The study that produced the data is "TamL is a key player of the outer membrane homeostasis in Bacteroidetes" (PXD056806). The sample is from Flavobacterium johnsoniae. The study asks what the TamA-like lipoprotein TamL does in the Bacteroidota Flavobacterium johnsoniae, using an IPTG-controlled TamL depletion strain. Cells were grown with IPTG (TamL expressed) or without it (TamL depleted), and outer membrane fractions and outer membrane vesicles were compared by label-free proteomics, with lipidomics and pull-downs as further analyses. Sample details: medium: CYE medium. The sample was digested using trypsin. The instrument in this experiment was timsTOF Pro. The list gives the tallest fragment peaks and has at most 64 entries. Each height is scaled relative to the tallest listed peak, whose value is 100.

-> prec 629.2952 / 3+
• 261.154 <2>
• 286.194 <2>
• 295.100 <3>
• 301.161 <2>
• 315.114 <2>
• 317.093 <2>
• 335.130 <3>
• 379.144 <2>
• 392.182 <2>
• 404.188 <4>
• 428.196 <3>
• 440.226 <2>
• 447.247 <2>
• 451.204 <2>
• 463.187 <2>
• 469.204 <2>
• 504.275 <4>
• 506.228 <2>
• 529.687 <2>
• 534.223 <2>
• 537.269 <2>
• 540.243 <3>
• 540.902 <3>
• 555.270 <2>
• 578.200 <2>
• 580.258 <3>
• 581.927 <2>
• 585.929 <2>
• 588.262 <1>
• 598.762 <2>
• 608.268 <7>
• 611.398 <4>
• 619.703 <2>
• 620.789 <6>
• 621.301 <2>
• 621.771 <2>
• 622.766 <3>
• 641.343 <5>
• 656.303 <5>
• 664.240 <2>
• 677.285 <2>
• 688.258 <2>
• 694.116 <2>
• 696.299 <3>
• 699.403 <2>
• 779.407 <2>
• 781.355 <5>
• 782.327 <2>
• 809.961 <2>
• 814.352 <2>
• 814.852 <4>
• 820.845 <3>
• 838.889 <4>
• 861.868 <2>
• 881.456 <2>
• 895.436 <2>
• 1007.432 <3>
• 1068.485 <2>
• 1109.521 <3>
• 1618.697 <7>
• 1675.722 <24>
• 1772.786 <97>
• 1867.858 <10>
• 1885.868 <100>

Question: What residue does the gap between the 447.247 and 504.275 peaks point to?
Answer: The gap comes to 57.028. The residue that fits is glycine (G), residue mass 57.021.

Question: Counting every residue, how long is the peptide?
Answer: 17 residues in total.

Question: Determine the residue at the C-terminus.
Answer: It is lysine (K).

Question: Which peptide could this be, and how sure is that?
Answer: LPGC(+57.02)FAMTETHHGSNVK
Estimated confidence: high, 99%
Other possibilities: n/a

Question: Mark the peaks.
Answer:
m/z 379.144: int(C(+57.02)FA)
m/z 428.196: b4
m/z 440.226: y8(2+)
m/z 447.247: y4
m/z 463.187: int(MTET)
m/z 469.204: int(TETH)
m/z 504.275: y5
m/z 540.243: y14(3+)
m/z 555.270: y10(2+)
m/z 620.789: y11(2+)
m/z 641.343: y6
m/z 656.303: y12(2+)
m/z 820.845: b15(2+)
m/z 861.868: b16-17(2+)
m/z 1007.432: b9
m/z 1109.521: y10
m/z 1618.697: y14
m/z 1675.722: y15
m/z 1772.786: y16
m/z 1885.868: precursor